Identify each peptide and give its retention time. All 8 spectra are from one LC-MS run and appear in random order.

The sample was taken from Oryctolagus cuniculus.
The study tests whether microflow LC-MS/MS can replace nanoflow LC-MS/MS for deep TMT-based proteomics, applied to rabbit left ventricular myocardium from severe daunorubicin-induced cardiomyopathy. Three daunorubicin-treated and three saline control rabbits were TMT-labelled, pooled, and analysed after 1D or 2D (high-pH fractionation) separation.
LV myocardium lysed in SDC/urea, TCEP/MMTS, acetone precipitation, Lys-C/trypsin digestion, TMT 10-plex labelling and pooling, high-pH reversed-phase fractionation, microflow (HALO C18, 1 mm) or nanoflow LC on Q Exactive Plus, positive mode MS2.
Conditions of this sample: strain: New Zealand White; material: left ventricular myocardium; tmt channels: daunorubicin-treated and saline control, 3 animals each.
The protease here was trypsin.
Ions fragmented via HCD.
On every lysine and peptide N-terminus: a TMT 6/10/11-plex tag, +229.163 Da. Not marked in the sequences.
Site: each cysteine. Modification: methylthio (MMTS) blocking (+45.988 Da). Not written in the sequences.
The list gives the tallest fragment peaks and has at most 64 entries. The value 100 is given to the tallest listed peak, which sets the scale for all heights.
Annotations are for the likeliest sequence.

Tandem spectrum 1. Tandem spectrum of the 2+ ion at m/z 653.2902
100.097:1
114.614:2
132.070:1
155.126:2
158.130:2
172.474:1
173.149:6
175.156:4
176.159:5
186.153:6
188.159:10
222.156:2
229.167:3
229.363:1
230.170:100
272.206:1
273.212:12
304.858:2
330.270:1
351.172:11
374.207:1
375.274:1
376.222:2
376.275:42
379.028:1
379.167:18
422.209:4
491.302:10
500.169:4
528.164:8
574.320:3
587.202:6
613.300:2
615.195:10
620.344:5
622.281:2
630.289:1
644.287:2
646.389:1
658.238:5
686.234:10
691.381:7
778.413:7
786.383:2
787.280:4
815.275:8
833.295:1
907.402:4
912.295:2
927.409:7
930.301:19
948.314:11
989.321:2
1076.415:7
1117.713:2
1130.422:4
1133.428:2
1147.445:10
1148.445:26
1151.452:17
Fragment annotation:
- 376.275: y1
- 491.302: y2
- 620.344: y3
- 691.381: y4
- 778.413: y5
- 927.409: y6
- 379.167: b1
- 528.164: b2
- 615.195: b3
- 686.234: b4
- 815.275: b5
- 930.301: b6
- 912.295: b6-18
- 351.172: a1
- 500.169: a2
- 587.202: a3
- 658.238: a4
- 787.280: a5
- 644.287: precursor-18^2+
- 230.170: whole tag
Candidate peptides: {"CCSAEDK": "confident"}
RT: 125.7 min

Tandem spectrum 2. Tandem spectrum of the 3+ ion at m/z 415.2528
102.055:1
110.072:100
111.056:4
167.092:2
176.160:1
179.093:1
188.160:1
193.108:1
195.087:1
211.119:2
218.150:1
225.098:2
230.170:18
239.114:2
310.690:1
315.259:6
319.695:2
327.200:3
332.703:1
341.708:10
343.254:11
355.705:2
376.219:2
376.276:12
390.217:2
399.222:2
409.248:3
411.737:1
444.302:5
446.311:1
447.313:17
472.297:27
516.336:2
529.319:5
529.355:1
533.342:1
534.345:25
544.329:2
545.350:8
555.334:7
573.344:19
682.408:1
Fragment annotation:
- 376.276: y1
- 447.313: y2
- 534.345: y3
- 343.254: b1
- 472.297: b2
- 573.344: b3
- 355.705: b4^2+
- 399.222: b5^2+
- 516.336: y3-18
- 327.200: y4-18^2+
- 555.334: b3-18
- 390.217: b5-18^2+
- 315.259: a1
- 444.302: a2
- 545.350: a3
- 409.248: precursor-18^3+
- 211.119: int TH-28
- 225.098: int HS
- 239.114: int TH
- 102.055: Imm-E
- 110.072: Imm-H
- 230.170: whole tag
Candidate peptides: {"LETHSAK": "confident"}
RT: 77.0 min

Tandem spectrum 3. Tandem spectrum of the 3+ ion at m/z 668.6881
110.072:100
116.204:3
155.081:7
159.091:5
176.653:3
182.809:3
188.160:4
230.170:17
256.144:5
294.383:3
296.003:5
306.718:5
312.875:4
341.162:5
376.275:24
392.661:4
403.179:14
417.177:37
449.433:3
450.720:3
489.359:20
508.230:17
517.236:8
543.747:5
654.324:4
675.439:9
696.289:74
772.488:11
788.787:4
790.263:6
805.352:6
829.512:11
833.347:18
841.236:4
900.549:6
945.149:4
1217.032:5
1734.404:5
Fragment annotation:
- 376.275: y1
- 489.359: y2
- 675.439: y3
- 772.488: y4
- 829.512: y5
- 900.549: y6
- 696.289: b4
- 833.347: b5
- 417.177: b5^2+
- 517.236: b7^2+
- 508.230: b7-18^2+
- 543.747: b8-18^2+
- 805.352: a5
- 155.081: int GP
- 341.162: int GPW
- 110.072: Imm-H
- 159.091: Imm-W
- 230.170: whole tag
Candidate peptides: {"CTTDHISAAGPWLK": "confident"}
RT: 184.8 min

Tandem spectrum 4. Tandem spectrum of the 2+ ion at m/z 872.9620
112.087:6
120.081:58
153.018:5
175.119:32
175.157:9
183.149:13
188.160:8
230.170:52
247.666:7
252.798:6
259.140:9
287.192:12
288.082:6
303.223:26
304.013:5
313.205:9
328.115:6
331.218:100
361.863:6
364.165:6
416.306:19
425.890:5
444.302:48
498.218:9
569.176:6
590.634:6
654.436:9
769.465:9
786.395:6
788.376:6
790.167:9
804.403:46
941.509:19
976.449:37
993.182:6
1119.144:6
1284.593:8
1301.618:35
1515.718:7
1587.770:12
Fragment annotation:
- 175.119: y1
- 804.403: y6
- 976.449: y8
- 1301.618: y11
- 331.218: b1
- 444.302: b2
- 654.436: b4
- 769.465: b5
- 941.509: b7
- 259.140: y2-17
- 786.395: y6-18
- 1284.593: y11-17
- 303.223: a1
- 416.306: a2
- 288.082: int DGD
- 498.218: int PIDGD
- 112.087: Imm-R-17
- 120.081: Imm-F
- 230.170: whole tag
Candidate peptides: {"TIPIDGDFFSFTR": "confident"}
RT: 232.5 min

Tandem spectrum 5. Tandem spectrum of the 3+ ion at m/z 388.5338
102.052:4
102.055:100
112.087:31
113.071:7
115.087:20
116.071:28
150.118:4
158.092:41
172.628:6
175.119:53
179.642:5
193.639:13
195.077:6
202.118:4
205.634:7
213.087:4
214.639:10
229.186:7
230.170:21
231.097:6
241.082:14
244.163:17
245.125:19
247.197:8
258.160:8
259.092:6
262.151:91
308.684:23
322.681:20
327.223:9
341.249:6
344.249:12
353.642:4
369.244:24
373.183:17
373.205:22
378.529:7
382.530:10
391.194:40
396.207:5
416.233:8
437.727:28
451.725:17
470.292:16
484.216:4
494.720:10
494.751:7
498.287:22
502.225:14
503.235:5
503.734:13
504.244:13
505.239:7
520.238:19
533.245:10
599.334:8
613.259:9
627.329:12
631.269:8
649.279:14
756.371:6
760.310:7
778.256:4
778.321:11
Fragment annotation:
- 175.119: y1
- 262.151: y2
- 391.194: y3
- 520.238: y4
- 649.279: y5
- 778.321: y6
- 193.639: b1^2+
- 258.160: b2^2+
- 322.681: b3^2+
- 451.725: b5^2+
- 158.092: y1-17
- 245.125: y2-17
- 373.183: y3-18
- 502.225: y4-18
- 631.269: y5-18
- 760.310: y6-18
- 498.287: b2-17
- 627.329: b3-17
- 756.371: b4-17
- 382.530: precursor-18^3+
- 231.097: int EE-28
- 241.082: int EE-18
- 259.092: int EE
- 102.055: Imm-E
- 112.087: Imm-R-17
- 230.170: whole tag
Candidate peptides: {"REEEESR": "confident"}
RT: 5.2 min

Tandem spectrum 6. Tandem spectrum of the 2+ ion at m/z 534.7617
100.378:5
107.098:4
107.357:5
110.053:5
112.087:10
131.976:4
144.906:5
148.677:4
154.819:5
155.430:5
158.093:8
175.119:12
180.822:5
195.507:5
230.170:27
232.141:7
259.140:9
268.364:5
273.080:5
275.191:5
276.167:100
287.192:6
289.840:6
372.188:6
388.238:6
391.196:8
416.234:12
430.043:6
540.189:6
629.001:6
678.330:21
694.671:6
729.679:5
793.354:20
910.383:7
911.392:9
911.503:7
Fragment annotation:
- 175.119: y1
- 276.167: y2
- 391.196: y3
- 287.192: b1
- 416.234: b2
- 678.330: b4
- 793.354: b5
- 158.093: y1-17
- 259.140: y2-17
- 388.238: a2
- 112.087: Imm-R-17
- 230.170: whole tag
Candidate peptides: {"GEFDDTR": "confident"}
RT: 63.0 min

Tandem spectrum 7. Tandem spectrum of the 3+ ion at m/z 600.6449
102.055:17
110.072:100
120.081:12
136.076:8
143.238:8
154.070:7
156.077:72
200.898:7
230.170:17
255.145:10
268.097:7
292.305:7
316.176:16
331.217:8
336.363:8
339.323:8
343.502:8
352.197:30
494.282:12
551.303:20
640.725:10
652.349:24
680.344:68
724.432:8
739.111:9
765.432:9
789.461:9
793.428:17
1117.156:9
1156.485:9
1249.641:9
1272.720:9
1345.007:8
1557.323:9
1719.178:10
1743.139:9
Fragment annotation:
- 156.077: y1
- 255.145: y2
- 352.197: y3
- 331.217: b1
- 494.282: b2
- 551.303: b3
- 680.344: b4
- 793.428: b5
- 652.349: a4
- 765.432: a5
- 102.055: Imm-E
- 110.072: Imm-H
- 120.081: Imm-F
- 136.076: Imm-Y
- 230.170: whole tag
Candidate peptides: {"TYGEILEEFHPVH": "confident"}
RT: 194.1 min

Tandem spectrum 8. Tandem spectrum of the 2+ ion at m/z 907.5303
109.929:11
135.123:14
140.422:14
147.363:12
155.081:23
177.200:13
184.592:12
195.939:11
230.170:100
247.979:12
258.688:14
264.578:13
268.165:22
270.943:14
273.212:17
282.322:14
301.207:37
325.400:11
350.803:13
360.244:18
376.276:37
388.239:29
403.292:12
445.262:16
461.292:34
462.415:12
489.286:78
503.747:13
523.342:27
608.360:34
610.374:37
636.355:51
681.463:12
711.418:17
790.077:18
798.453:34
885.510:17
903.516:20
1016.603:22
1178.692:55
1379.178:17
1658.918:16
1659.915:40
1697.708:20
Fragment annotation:
- 376.276: y1
- 523.342: y2
- 610.374: y3
- 711.418: y4
- 798.453: y5
- 1178.692: y9
- 301.207: b1
- 388.239: b2
- 489.286: b3
- 636.355: b4
- 903.516: b7
- 1016.603: b8
- 885.510: b7-18
- 273.212: a1
- 360.244: a2
- 461.292: a3
- 608.360: a4
- 155.081: int PG
- 268.165: int PGL
- 230.170: whole tag
Candidate peptides: {"ASTFPGLLSTSFK": "confident"}
RT: 218.5 min